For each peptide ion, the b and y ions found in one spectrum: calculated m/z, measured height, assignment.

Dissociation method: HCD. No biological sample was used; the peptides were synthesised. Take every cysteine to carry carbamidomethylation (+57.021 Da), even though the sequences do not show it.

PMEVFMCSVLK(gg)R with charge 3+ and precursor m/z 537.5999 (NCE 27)
mz 175.119 intens 14 "y_1"
mz 229.101 intens 5 "b_2"
mz 265.674 intens 7 "y_3++"
mz 315.208 intens 5 "y_4++"
mz 358.143 intens 16 "b_3"
mz 358.724 intens 5 "y_5++"
mz 417.257 intens 28 "y_2"
mz 438.740 intens 16 "y_6++"
mz 457.212 intens 28 "b_4"
mz 504.260 intens 9 "y_7++"
mz 530.341 intens 100 "y_3"
mz 577.794 intens 5 "y_8++"
mz 604.280 intens 65 "b_5"
mz 629.409 intens 37 "y_4"
mz 691.850 intens 5 "y_10++"
mz 716.441 intens 74 "y_5"
mz 735.320 intens 32 "b_6"
mz 757.370 intens 4 "y_11++"
mz 876.472 intens 36 "y_6"
mz 895.351 intens 6 "b_7"
mz 982.383 intens 8 "b_8"
mz 1007.513 intens 6 "y_7"
mz 1154.581 intens 2 "y_8"

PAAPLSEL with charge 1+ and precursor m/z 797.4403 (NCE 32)
mz 169.097 intens 24 "b_2"
mz 240.134 intens 38 "b_3"
mz 261.145 intens 2 "y_2"
mz 337.187 intens 21 "b_4"
mz 348.177 intens 18 "y_3"
mz 450.271 intens 17 "b_5"
mz 461.261 intens 4 "y_4"
mz 537.303 intens 10 "b_6"
mz 558.313 intens 100 "y_5"
mz 629.350 intens 22 "y_6"
mz 666.346 intens 12 "b_7"

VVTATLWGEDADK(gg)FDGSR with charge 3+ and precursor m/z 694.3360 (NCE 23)
mz 175.119 intens 1 "y_1"
mz 199.144 intens 30 "b_2"
mz 300.192 intens 5 "b_3"
mz 319.172 intens 4 "y_3"
mz 371.229 intens 2 "b_4"
mz 412.206 intens 2 "y_6++"
mz 434.199 intens 3 "y_4"
mz 469.720 intens 1 "y_7++"
mz 472.277 intens 2 "b_5"
mz 505.239 intens 2 "y_8++"
mz 562.752 intens 3 "y_9++"
mz 581.268 intens 6 "y_5"
mz 585.361 intens 3 "b_6"
mz 627.273 intens 2 "y_10++"
mz 655.784 intens 14 "y_11++"
mz 748.824 intens 34 "y_12++"
mz 771.440 intens 1 "b_7"
mz 805.366 intens 15 "y_13++"
mz 823.406 intens 4 "y_6"
mz 855.890 intens 24 "y_14++"
mz 891.408 intens 17 "y_15++"
mz 938.433 intens 2 "y_7"
mz 941.932 intens 100 "y_16++"
mz 991.466 intens 5 "y_17++"
mz 1009.470 intens 2 "y_8"
mz 1124.497 intens 3 "y_9"
mz 1253.539 intens 1 "y_10"
mz 1310.561 intens 8 "y_11"
mz 1496.640 intens 3 "y_12"

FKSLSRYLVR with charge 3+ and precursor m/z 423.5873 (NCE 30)
mz 175.119 intens 7 "y_1"
mz 276.171 intens 3 "b_2"
mz 397.238 intens 2 "y_6++"
mz 453.780 intens 6 "y_7++"
mz 497.296 intens 100 "y_8++"
mz 550.335 intens 2 "y_4"
mz 561.343 intens 30 "y_9++"

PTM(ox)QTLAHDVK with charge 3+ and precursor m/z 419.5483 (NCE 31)
mz 147.113 intens 60 "y_1"
mz 181.108 intens 2 "y_3++"
mz 199.108 intens 19 "b_2"
mz 246.181 intens 100 "y_2"
mz 249.637 intens 16 "y_4++"
mz 285.156 intens 11 "y_5++"
mz 346.143 intens 14 "b_3"
mz 361.208 intens 25 "y_3"
mz 448.718 intens 6 "b_8++"
mz 456.251 intens 1 "y_8++"
mz 474.202 intens 24 "b_4"
mz 498.267 intens 51 "y_4"
mz 506.232 intens 59 "b_9++"
mz 529.769 intens 9 "y_9++"
mz 569.304 intens 92 "y_5"
mz 575.249 intens 34 "b_5"
mz 580.292 intens 15 "y_10++"
mz 682.388 intens 30 "y_6"
mz 688.333 intens 5 "b_6"
mz 759.371 intens 6 "b_7"
mz 783.436 intens 27 "y_7"
mz 911.495 intens 14 "y_8"

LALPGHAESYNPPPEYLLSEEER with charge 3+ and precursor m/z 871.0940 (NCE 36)
mz 175.119 intens 15 "y_1"
mz 185.128 intens 22 "b_2"
mz 298.213 intens 4 "b_3"
mz 304.162 intens 23 "y_2"
mz 433.204 intens 9 "y_3"
mz 562.247 intens 8 "y_4"
mz 584.280 intens 1 "y_9++"
mz 589.346 intens 10 "b_6"
mz 632.806 intens 14 "y_10++"
mz 649.279 intens 31 "y_5"
mz 660.383 intens 9 "b_7"
mz 681.333 intens 87 "y_11++"
mz 729.859 intens 19 "y_12++"
mz 762.363 intens 36 "y_6"
mz 789.425 intens 9 "b_8"
mz 875.447 intens 27 "y_7"
mz 876.457 intens 17 "b_9"
mz 1038.510 intens 34 "y_8"
mz 1039.521 intens 22 "b_10"
mz 1153.564 intens 34 "b_11"
mz 1154.560 intens 16 "b_21++"
mz 1167.553 intens 19 "y_9"
mz 1264.606 intens 100 "y_10"
mz 1361.658 intens 64 "y_11"
mz 1458.711 intens 18 "y_12"
mz 1572.754 intens 2 "y_13"

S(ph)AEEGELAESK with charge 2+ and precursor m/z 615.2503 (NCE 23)
mz 147.113 intens 10 "y_1"
mz 234.145 intens 33 "y_2"
mz 239.043 intens 17 "b_2"
mz 363.187 intens 19 "y_3"
mz 368.085 intens 27 "b_3"
mz 434.225 intens 28 "y_4"
mz 496.233 intens 12 "y_9++"
mz 497.128 intens 10 "b_4"
mz 547.309 intens 30 "y_5"
mz 676.351 intens 10 "y_6"
mz 733.373 intens 100 "y_7"
mz 862.415 intens 97 "y_8"
mz 991.458 intens 24 "y_9"

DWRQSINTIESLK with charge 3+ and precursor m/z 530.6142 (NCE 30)
mz 147.113 intens 10 "y_1"
mz 260.197 intens 5 "y_2"
mz 293.640 intens 4 "b_4++"
mz 295.181 intens 3 "y_5++"
mz 302.114 intens 7 "b_2"
mz 337.156 intens 31 "b_5++"
mz 345.705 intens 3 "y_6++"
mz 347.229 intens 17 "y_3"
mz 402.727 intens 2 "y_7++"
mz 450.720 intens 5 "b_7++"
mz 458.215 intens 4 "b_3"
mz 459.269 intens 2 "y_8++"
mz 476.271 intens 41 "y_4"
mz 501.244 intens 10 "b_8++"
mz 586.273 intens 11 "b_4"
mz 589.356 intens 35 "y_5"
mz 644.865 intens 23 "y_11++"
mz 673.305 intens 75 "b_5"
mz 690.403 intens 44 "y_6"
mz 804.446 intens 100 "y_7"
mz 900.432 intens 9 "b_7"
mz 917.530 intens 3 "y_8"
mz 1001.480 intens 5 "b_8"

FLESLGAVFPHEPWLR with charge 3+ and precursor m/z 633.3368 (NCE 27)
mz 175.119 intens 6 "y_1"
mz 261.160 intens 70 "b_2"
mz 390.202 intens 14 "b_3"
mz 419.222 intens 11 "y_6++"
mz 467.748 intens 34 "y_7++"
mz 477.234 intens 9 "b_4"
mz 541.283 intens 22 "y_8++"
mz 571.335 intens 25 "y_4"
mz 590.318 intens 3 "b_5"
mz 590.817 intens 10 "y_9++"
mz 626.335 intens 10 "y_10++"
mz 654.846 intens 80 "y_11++"
mz 700.378 intens 8 "y_5"
mz 711.388 intens 24 "y_12++"
mz 754.904 intens 55 "y_13++"
mz 817.445 intens 1 "b_8"
mz 819.425 intens 100 "y_14++"
mz 837.437 intens 5 "y_6"
mz 875.967 intens 12 "y_15++"
mz 934.489 intens 54 "y_7"
mz 1081.558 intens 23 "y_8"
mz 1180.626 intens 7 "y_9"
mz 1251.663 intens 1 "y_10"
mz 1308.685 intens 3 "y_11"

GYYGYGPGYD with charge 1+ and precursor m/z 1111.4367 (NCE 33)
mz 221.092 intens 35 "b_2"
mz 297.108 intens 54 "y_2"
mz 384.155 intens 15 "b_3"
mz 441.177 intens 8 "b_4"
mz 451.182 intens 35 "y_4"
mz 508.204 intens 8 "y_5"
mz 671.267 intens 100 "y_6"
mz 728.289 intens 27 "y_7"
mz 815.336 intens 15 "b_8"
mz 891.352 intens 15 "y_8"

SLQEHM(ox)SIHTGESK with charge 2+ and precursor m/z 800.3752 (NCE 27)
mz 234.145 intens 79 "y_2"
mz 420.209 intens 38 "y_4"
mz 521.257 intens 79 "y_5"
mz 571.767 intens 58 "y_10++"
mz 595.283 intens 33 "b_5"
mz 636.288 intens 33 "y_11++"
mz 658.315 intens 79 "y_6"
mz 683.806 intens 75 "b_12++"
mz 700.317 intens 100 "y_12++"
mz 727.322 intens 83 "b_13++"
mz 742.319 intens 42 "b_6"
mz 771.400 intens 38 "y_7"
mz 858.432 intens 38 "y_8"
mz 942.435 intens 54 "b_8"
mz 1005.467 intens 58 "y_9"
mz 1079.494 intens 58 "b_9"
mz 1142.526 intens 75 "y_10"
mz 1180.542 intens 33 "b_10"
mz 1271.568 intens 38 "y_11"
mz 1366.606 intens 50 "b_12"

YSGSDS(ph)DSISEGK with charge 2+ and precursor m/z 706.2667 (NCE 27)
mz 147.113 intens 29 "y_1"
mz 204.134 intens 62 "y_2"
mz 251.103 intens 100 "b_2"
mz 308.124 intens 14 "b_3"
mz 420.209 intens 79 "y_4"
mz 510.183 intens 17 "b_5"
mz 624.735 intens 37 "y_12++"
mz 902.350 intens 58 "y_8"
mz 1017.377 intens 36 "y_9"
mz 1104.409 intens 25 "y_10"
mz 1161.431 intens 85 "y_11"
mz 1248.463 intens 52 "y_12"

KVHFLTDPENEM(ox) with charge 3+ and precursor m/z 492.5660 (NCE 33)
mz 166.053 intens 100 "y_1"
mz 228.171 intens 4 "b_2"
mz 256.653 intens 4 "b_4++"
mz 295.096 intens 7 "y_2"
mz 313.195 intens 15 "b_5++"
mz 363.719 intens 9 "b_6++"
mz 365.230 intens 28 "b_3"
mz 409.139 intens 3 "y_3"
mz 421.232 intens 47 "b_7++"
mz 469.758 intens 19 "b_8++"
mz 512.298 intens 22 "b_4"
mz 534.280 intens 17 "b_9++"
mz 591.301 intens 9 "b_10++"
mz 625.382 intens 12 "b_5"
mz 635.234 intens 5 "y_5"
mz 655.822 intens 3 "b_11++"
mz 726.430 intens 7 "b_6"
mz 841.457 intens 33 "b_7"
mz 1067.552 intens 8 "b_9"
mz 1181.595 intens 2 "b_10"